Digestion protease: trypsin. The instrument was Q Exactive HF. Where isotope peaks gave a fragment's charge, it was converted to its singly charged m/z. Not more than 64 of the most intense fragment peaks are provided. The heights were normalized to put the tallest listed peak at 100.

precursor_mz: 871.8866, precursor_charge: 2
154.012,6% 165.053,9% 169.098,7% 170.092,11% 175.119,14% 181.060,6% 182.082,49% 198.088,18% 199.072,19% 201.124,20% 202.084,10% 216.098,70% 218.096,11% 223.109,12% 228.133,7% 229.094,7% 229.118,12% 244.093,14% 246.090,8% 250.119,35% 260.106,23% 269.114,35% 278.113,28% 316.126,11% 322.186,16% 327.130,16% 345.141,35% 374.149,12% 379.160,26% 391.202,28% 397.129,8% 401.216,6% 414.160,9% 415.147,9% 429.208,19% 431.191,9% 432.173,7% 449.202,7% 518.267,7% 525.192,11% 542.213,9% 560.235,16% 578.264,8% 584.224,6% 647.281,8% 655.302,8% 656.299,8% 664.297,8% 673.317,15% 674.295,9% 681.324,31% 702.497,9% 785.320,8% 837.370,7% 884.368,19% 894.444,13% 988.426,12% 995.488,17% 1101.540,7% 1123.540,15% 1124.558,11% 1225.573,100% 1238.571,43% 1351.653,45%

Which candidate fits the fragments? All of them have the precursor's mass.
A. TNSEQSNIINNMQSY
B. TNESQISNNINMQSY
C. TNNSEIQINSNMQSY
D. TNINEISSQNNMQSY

B
Matches (b and y ions) = 5 for A, 8 for B, 3 for C and 4 for D.

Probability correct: 0.99
Marked peaks: b2 = 216.098; y1 = 182.082; b3 = 345.141; y2 = 269.114; y3-H2O = 379.160; b2-NH3 = 199.072; int(ISNN) = 429.208; b2-H2O = 198.088; b3-H2O = 327.130; b5 = 560.235; b6 = 673.317; int(NMQ) = 374.149; b9 = 988.426; int(SNN) = 316.126; b4-NH3 = 415.147; b4-H2O = 414.160; b6-H2O = 655.302; b4 = 432.173